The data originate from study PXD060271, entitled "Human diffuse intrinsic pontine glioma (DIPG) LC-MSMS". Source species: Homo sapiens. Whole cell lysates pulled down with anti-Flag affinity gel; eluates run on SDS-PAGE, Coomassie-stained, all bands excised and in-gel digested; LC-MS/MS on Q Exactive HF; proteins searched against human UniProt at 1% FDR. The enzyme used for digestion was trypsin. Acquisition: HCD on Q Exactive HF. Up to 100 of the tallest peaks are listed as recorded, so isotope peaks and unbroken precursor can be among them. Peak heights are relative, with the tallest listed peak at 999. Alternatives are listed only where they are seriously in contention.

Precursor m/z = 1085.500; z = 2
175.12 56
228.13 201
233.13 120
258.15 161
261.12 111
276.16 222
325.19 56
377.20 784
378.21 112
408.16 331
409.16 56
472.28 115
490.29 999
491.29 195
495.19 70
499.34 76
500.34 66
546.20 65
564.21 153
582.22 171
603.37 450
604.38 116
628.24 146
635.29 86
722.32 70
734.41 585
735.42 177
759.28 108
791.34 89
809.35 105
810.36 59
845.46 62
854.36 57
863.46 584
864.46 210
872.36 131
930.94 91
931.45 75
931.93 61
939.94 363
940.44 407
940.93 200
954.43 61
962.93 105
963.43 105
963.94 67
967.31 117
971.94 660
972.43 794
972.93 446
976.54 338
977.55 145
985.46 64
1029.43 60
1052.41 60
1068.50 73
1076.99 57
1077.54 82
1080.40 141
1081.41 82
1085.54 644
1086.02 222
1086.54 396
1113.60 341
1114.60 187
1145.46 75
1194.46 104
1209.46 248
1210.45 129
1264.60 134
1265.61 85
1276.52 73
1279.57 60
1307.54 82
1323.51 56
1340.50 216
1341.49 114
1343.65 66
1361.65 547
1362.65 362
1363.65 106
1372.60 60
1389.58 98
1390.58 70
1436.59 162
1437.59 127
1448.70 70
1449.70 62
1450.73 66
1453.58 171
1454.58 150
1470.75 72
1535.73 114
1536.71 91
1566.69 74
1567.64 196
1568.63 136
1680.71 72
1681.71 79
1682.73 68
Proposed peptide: INPYM(+15.99)SSPC(+47.98)HIEMILTEK
Match probability: 0.90
Modifications: oxidation on M5 and trioxidation on C9; Formula: C92H148N22O32S3; Monoisotopic mass: 2168.9792 Da; Cleavages seen: 14 of 17; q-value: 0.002; Protein: Large ribosomal subunit protein uL22 (RPL17, P18621); Order taken from the database: I1-N2, Y4-M5, E17-K18
Assigned peaks: 228.13: b2 | 233.13: internal-PY-CO | 258.15: y2-H2O | 261.12: internal-PY | 276.16: y2 | 325.19: b3 | 377.20: y3 | 378.21: y3 iso1 | 408.16: internal-PYM(+15.99) | 409.16: internal-PYM(+15.99) iso1 | 472.28: y4-H2O | 490.29: y4 | 491.29: y4 iso1 | 495.19: internal-PYM(+15.99)S | 582.22: internal-PYM(+15.99)SS | 603.37: y5 | 604.38: y5 iso1 | 628.24: internal-PC(+47.98)HIE | 635.29: b5 | 722.32: b6 | 734.41: y6 | 735.42: y6 iso1 | 759.28: internal-PC(+47.98)HIEM | 791.34: b7-H2O | 809.35: b7 | 863.46: y7 | 864.46: y7 iso1 | 939.94: y16-CH4SO++ | 940.44: y16-CH4SO++ iso1 | 962.93: y16-H2O++ | 963.43: y16-H2O++ iso1 | 963.94: y16-H2O++ iso2 | 971.94: y16++ | 972.43: y16++ iso1 | 972.93: y16++ iso2 | 976.54: y8 | 977.55: y8 iso1 | 1076.99: parent-NH3++ | 1113.60: y9 | 1114.60: y9 iso1 | 1194.46: b10 | 1264.60: y10 | 1265.61: y10 iso1 | 1307.54: b11 | 1343.65: y11-H2O | 1361.65: y11 | 1362.65: y11 iso1 | 1363.65: y11 iso2 | 1436.59: b12 | 1437.59: b12 iso1 | 1567.64: b13 | 1680.71: b14 | 1681.71: b14 iso1